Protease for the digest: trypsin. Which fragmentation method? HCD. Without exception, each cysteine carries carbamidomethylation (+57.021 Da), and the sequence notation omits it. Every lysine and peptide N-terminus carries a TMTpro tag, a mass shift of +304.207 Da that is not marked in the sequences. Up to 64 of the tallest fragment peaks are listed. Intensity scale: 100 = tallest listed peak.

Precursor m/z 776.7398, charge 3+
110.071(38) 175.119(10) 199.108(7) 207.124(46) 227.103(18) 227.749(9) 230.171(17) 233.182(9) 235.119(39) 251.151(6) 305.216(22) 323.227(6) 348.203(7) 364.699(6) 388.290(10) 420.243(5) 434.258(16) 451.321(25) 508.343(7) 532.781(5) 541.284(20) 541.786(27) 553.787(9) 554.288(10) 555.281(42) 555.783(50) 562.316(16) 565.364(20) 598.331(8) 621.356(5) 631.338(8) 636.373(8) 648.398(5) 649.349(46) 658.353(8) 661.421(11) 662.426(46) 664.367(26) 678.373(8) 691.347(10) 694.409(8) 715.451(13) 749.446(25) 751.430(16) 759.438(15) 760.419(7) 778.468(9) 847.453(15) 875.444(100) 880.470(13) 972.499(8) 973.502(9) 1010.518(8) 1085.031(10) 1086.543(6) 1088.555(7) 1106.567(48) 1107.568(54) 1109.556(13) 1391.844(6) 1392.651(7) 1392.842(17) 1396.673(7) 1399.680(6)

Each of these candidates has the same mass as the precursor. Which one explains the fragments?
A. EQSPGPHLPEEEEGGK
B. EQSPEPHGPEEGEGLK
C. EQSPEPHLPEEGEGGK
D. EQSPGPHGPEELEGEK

Which one? C, EQSPEPHLPEEGEGGK. Looking at matched b and y ions, we get 7 for A, 9 for B, 15 for C and 4 for D.

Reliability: confident
Interpreted peaks: 110.071 immonium H, 305.216 whole tag, 348.203 int PHL, 434.258 b1, 451.321 y1, 508.343 y2, 553.787 y8++, 554.288 y8++ 13C, 555.281 b7++, 555.783 b7++ 13C, 562.316 b2, 565.364 y3, 621.356 a3, 631.338 b3-H2O, 649.349 b3, 694.409 y4, 751.430 y5, 847.453 a5, 875.444 b5, 880.470 y6, 972.499 b6, 973.502 b6 13C, 1088.555 y8-H2O, 1106.567 y8, 1107.568 y8 13C, 1109.556 b7